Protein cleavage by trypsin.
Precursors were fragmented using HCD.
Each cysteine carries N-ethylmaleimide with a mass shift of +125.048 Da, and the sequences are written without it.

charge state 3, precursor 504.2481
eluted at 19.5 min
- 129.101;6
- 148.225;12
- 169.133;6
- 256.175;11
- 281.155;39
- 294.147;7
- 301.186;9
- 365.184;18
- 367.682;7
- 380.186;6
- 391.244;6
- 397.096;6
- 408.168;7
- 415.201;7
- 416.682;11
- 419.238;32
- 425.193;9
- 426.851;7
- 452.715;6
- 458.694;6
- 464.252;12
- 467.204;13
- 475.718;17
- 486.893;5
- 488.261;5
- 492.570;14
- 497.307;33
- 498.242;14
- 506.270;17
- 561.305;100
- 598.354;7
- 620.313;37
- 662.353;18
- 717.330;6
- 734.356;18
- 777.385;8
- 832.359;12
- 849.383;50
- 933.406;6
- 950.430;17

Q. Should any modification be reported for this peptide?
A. Yes, it is modified: oxidation on M12.

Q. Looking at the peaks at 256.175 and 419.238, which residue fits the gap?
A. The gap equals 163.063 and corresponds to tyrosine (Y), which has a residue mass of 163.063.

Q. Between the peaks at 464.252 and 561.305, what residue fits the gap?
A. Between the peaks lies a gap of 97.053, matching proline (P), for which the residue mass is 97.053.

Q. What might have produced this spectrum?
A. RVYSNNDTPVAM(+15.99)K
Conf.: 99%
Competing matches: none

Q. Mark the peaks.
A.
- 129.10: y1-18
- 256.18: b2
- 281.16: y5(2+)
- 294.15: y2
- 301.19: y3-64
- 365.18: y3
- 367.68: b6(2+)
- 380.19: y7-18(2+)
- 391.24: a3
- 415.20: internal PVAM(+15.99)
- 416.68: b7-17(2+)
- 419.24: b3
- 425.19: b7(2+)
- 464.25: y4
- 467.20: b8-17(2+)
- 475.72: b8(2+)
- 488.26: b4-18
- 497.31: y5-64
- 498.24: prec-18(3+)
- 506.27: b4
- 561.31: y5
- 598.35: y6-64
- 620.31: b5
- 662.35: y6
- 717.33: b6-17
- 734.36: b6
- 777.39: y7
- 832.36: b7-17
- 849.38: b7
- 933.41: b8-17
- 950.43: b8

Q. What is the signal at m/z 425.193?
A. That's b7(2+) at m/z 425.193, in other words the first 7 residues (RVYSNND), charge 2+.

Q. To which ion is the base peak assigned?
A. What appears at m/z 561.305 is y5, namely the last 5 residues (PVAMK), charge 1+.

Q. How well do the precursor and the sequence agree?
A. Since the calculated m/z is 504.2488, the error works out to -1.4 ppm.